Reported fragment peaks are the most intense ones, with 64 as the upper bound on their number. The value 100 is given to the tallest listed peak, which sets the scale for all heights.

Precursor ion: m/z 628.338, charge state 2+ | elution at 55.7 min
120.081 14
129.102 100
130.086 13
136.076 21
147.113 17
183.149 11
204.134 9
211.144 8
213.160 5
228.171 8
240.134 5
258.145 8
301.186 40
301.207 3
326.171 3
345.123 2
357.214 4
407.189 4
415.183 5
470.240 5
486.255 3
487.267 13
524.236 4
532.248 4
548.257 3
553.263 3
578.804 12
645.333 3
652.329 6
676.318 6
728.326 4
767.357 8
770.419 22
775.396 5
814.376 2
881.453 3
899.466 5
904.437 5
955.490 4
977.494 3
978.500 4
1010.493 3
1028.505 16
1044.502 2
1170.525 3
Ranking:
1. VKEEPSVWPGK (prob. 99%)
Mods: none
Chemical formula: C58H90N14O17
Calculated monoisotopic mass: 1254.6608 Da
Cleavages seen: 8 of 10
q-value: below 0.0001
Protein's organism: Homo sapiens
Measured neutral mass: 1254.661 Da
Order not fixed by the main ion series: P5-V7
Assigned peaks: y1-H2O (129.102), y3 (301.186), y7 (770.419), y1 (147.113), y9 (1028.505), y1-NH3 (130.086), y4 (487.267), y10²⁺ (578.804), y2 (204.134), int(KE) (258.145), b2 (228.171), b2-NH3 (211.144), b6-H2O (652.329), y4-NH3 (470.240), int(KE-H2O) (240.134), y8 (899.466), b3 (357.214), b8 (955.490), b4 (486.255), y8-H2O (881.453), y9-H2O (1010.493)

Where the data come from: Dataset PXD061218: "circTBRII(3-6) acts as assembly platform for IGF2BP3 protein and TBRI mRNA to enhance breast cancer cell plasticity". This sample is of Homo sapiens origin. The sample: strain: MDA-MB-231; material: cell lysate; extract: RNA pull-down with biotinylated antisense probe, on-bead tryptic digest. Proteins were digested with trypsin. Note that the data were acquired on Orbitrap Exploris 480 with HCD fragmentation.